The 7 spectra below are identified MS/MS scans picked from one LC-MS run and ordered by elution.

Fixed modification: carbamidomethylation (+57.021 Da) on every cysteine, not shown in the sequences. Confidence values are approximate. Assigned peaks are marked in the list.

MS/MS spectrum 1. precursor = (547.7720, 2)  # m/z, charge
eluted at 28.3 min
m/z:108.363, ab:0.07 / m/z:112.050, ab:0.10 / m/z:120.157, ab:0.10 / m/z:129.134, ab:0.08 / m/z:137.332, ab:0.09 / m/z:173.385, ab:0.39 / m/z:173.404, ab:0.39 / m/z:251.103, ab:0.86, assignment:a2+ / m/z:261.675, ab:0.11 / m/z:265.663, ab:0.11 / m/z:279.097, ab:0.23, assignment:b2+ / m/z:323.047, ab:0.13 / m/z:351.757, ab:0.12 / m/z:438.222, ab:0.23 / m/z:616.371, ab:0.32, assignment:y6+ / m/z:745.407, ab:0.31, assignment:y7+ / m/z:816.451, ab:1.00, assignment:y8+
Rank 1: DYAEVEGIAK [90%]

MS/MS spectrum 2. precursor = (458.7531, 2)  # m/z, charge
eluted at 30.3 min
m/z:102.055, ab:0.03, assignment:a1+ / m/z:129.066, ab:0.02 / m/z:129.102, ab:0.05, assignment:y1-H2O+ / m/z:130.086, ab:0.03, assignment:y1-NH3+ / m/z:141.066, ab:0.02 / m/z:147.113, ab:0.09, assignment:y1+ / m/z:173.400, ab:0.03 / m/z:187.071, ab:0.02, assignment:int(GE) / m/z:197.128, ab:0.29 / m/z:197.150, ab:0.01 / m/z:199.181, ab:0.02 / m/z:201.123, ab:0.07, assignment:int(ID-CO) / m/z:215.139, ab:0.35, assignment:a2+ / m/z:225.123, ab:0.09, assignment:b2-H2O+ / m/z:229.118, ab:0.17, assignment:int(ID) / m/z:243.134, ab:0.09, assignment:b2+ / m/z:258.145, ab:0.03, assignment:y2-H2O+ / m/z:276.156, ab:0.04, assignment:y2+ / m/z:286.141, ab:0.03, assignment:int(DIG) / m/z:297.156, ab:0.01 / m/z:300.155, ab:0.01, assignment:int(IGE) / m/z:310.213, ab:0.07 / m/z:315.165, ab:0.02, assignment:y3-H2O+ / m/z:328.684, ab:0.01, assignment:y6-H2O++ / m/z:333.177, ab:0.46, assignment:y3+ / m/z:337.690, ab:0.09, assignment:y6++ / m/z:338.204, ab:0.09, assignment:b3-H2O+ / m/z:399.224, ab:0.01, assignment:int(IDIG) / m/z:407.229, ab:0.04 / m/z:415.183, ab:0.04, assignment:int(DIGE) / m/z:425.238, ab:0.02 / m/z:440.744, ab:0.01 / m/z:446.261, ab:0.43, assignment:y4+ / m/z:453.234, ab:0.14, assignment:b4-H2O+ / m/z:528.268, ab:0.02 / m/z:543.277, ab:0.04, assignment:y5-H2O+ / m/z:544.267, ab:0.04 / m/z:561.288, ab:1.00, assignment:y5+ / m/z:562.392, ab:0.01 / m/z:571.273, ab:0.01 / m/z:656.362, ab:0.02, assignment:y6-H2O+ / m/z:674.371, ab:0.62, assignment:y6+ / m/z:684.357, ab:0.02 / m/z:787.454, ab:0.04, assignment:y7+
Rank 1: ELIDIGEK [99%]

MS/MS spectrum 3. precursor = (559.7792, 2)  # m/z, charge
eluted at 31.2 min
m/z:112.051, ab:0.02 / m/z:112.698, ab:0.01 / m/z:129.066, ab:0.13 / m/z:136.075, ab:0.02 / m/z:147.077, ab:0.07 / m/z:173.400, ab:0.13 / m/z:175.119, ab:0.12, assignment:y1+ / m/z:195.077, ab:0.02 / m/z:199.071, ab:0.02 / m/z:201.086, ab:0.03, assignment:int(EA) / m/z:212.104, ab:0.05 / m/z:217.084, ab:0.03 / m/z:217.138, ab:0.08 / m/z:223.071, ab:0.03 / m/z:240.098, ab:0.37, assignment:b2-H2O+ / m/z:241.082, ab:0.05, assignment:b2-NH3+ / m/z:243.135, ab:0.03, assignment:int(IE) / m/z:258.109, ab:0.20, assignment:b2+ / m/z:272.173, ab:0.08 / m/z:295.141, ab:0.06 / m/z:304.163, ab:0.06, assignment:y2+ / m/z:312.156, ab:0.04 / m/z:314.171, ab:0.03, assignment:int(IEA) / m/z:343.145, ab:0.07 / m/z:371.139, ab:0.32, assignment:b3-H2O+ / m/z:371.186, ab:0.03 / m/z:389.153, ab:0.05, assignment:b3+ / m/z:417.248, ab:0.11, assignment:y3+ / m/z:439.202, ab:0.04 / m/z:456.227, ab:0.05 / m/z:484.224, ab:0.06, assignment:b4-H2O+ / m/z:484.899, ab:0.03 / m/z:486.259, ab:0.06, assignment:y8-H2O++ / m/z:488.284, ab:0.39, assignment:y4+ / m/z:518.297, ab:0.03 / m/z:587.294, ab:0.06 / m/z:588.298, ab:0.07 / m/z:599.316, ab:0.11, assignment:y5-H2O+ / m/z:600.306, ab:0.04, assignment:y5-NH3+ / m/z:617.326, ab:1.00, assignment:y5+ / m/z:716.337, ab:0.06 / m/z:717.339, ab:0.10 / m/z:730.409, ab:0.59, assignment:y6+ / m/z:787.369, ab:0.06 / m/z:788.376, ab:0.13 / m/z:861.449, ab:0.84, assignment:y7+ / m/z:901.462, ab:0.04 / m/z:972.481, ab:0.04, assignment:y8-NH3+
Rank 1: EQMIEALER [99%]

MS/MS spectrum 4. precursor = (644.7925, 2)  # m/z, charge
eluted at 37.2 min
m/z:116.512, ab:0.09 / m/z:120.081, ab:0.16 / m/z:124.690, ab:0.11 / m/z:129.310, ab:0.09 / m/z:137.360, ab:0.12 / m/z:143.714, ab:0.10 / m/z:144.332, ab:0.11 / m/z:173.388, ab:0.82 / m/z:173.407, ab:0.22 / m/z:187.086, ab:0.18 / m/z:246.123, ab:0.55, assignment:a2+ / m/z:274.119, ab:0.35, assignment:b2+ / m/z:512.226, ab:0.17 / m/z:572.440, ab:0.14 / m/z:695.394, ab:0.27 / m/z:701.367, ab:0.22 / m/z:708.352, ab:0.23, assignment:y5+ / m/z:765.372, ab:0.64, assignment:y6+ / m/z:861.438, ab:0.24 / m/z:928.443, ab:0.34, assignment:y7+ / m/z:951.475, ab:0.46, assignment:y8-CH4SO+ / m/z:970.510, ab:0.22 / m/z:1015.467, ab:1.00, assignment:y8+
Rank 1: SWSYGWSM(ox)LR [90%]

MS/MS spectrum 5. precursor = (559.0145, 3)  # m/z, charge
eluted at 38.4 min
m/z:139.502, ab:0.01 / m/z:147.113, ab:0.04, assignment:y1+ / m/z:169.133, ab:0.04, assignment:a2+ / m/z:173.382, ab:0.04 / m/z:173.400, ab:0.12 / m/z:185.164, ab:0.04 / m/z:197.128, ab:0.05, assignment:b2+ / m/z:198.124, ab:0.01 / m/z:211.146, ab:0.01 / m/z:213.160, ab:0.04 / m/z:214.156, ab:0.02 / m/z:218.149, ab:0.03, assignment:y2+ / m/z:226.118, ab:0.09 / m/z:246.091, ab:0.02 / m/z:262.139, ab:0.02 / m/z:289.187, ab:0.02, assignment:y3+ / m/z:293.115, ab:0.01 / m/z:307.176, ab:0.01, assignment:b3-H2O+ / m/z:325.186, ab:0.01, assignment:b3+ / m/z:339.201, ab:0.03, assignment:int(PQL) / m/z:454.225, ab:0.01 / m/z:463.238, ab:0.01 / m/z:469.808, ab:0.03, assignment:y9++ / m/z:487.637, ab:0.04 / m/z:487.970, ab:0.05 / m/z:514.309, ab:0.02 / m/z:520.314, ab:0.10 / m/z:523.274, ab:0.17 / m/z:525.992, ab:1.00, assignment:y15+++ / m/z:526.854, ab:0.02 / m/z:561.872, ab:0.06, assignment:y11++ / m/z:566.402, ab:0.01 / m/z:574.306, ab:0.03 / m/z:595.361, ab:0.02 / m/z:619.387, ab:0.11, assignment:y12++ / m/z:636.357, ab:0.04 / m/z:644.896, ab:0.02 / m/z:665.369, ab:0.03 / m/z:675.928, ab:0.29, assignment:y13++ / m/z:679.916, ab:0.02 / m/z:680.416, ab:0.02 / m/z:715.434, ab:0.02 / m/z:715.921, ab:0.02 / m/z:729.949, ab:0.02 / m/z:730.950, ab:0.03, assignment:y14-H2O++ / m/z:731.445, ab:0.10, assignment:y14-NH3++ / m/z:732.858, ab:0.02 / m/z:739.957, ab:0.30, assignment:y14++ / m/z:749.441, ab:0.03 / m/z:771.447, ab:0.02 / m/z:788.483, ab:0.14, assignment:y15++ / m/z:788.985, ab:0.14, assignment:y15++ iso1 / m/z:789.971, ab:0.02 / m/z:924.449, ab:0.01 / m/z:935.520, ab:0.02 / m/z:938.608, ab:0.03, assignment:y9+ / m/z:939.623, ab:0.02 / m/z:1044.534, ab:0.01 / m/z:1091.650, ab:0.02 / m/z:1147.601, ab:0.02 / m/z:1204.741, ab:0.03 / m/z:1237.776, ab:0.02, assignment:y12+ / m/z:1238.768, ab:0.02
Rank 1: VPQLDAIALRPLVAAK [99%]

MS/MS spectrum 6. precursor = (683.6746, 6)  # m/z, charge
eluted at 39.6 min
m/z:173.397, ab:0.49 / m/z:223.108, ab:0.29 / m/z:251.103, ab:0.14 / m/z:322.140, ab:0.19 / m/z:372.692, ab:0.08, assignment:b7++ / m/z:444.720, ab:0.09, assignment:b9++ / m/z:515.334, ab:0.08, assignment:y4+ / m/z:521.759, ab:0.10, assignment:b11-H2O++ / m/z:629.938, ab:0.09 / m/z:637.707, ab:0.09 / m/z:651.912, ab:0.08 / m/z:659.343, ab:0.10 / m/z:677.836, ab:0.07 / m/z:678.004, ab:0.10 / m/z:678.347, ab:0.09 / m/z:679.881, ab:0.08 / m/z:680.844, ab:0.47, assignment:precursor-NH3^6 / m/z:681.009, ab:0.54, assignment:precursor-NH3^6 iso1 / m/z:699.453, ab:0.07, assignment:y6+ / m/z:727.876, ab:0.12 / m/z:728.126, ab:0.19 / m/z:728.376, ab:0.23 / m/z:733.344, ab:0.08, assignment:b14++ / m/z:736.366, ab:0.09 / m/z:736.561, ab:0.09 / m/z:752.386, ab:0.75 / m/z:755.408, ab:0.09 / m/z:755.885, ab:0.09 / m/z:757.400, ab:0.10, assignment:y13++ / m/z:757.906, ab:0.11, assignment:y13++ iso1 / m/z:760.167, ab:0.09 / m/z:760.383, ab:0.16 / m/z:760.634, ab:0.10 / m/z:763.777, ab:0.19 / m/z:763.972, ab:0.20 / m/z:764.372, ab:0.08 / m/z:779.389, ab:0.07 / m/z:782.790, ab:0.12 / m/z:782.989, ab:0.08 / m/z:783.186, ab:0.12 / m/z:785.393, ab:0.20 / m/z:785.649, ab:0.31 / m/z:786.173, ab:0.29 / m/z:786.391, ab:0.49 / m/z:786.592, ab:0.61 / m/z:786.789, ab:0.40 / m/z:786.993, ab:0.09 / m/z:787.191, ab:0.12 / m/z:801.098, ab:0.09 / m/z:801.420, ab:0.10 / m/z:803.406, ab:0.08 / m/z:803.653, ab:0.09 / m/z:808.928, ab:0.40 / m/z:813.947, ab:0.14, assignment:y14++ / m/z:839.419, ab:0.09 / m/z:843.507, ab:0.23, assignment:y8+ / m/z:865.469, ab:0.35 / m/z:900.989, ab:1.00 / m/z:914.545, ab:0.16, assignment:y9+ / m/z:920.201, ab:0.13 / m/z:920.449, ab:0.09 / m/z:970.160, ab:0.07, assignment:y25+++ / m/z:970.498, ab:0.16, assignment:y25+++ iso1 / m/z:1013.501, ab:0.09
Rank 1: GIIHHADGSATEFEMTHTLSPTHIEWFHAGSALNIIR [90%]

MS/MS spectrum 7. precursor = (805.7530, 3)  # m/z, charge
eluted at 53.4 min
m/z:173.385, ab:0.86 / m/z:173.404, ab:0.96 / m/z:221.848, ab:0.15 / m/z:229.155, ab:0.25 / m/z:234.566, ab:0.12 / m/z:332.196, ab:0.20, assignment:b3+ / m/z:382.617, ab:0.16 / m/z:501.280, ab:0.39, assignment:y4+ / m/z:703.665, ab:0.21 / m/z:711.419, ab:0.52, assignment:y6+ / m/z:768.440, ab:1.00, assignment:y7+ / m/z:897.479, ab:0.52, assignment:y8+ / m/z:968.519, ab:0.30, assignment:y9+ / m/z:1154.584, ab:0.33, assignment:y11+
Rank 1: ALFMVDGALMLVDAAEGPLPQTR [90%]

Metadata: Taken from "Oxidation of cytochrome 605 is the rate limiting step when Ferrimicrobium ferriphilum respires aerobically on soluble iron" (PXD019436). This one is from Ferrimicrobium acidiphilum DSM 19497. The peptides result from digestion with trypsin. MS/MS on Orbitrap Fusion, fragmentation by HCD.